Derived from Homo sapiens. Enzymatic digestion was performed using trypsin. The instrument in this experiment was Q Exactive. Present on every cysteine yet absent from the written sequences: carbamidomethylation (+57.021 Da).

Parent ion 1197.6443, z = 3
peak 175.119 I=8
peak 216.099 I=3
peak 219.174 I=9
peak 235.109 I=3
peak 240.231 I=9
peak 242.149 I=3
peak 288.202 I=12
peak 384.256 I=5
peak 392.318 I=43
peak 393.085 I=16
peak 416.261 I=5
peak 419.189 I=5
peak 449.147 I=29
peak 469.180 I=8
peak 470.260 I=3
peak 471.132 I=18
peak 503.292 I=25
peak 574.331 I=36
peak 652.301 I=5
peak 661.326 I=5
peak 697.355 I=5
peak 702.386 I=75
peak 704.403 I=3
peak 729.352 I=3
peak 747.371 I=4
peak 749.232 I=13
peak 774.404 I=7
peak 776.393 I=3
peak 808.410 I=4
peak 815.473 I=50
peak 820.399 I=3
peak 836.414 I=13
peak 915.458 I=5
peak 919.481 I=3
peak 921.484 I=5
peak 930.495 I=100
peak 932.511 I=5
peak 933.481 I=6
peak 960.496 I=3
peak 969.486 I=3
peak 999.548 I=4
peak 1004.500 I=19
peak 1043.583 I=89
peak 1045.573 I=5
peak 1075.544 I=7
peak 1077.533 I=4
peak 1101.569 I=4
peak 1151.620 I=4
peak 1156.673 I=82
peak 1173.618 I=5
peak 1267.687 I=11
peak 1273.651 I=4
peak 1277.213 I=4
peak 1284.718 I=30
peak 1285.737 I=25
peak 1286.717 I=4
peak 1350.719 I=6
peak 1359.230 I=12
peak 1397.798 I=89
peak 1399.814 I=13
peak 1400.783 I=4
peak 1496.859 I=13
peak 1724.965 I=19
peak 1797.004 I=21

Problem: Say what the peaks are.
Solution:
y1 +R 175.119
y2 +L 288.202
y3 +Q 416.261
y4 +S 503.292
y5 +A 574.331
y6 +Q 702.386
y7 +I 815.473
y8 +D 930.495
y9 +L 1043.583
y10 +L 1156.673
y11 +Q 1284.718
y12 +L 1397.798
y15 +NNV 1724.965
b2 +AY 235.109
b8 836.414
y11-NH3 1267.687
b4-H2O 419.189
b7-H2O 747.371
b10-H2O 1004.500
b11-H2O 1075.544
internal QS 216.099
internal QI 242.149
internal QLLD 470.260

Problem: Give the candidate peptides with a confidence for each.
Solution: AYTTQSLASVAYQINALANNVLQLLDIQASQLR
Est. probability: 0.99
Other candidates: -

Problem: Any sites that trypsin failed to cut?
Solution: Missed cleavages: none.

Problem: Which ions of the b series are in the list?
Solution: b2 and b8.

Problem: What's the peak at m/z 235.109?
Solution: The peak at m/z 235.109 is the ion b2, which here means the first 2 residues (AY), charge 1+.